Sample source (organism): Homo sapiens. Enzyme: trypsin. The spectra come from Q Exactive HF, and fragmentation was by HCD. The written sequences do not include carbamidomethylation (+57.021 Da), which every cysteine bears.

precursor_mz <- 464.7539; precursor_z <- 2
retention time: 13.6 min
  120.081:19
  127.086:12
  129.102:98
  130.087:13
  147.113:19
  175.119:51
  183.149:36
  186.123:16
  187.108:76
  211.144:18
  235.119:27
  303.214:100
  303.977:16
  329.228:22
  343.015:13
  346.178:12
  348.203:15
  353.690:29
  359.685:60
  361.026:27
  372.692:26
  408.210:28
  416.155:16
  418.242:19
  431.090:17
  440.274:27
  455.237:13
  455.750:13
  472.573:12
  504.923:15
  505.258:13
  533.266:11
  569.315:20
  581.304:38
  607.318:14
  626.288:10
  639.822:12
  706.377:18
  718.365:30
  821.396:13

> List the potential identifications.
#1 LPHYN[+0.9840]KR (99%)

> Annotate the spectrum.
{"175.119": "y1 +R", "303.214": "y2 +K", "418.242": "y3 +N[+0.9840]", "581.304": "y4 +Y", "718.365": "y5 +H", "359.685": "y5^2", "408.210": "y6^2 +P", "211.144": "b2 +LP", "348.203": "b3 +H", "626.288": "b5 +YN[+0.9840]", "183.149": "a2", "455.750": "parent-H2O^2", "235.119": "internal PH", "416.155": "internal HYN[+0.9840]"}

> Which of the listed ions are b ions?
b2, b3 and b5.

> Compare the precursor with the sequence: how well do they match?
Calc. m/z 464.7536, error +0.6 ppm.

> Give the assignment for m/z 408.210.
The signal at m/z 408.210 is annotated y6^2: the last 6 residues (PHYNKR), charge 2+.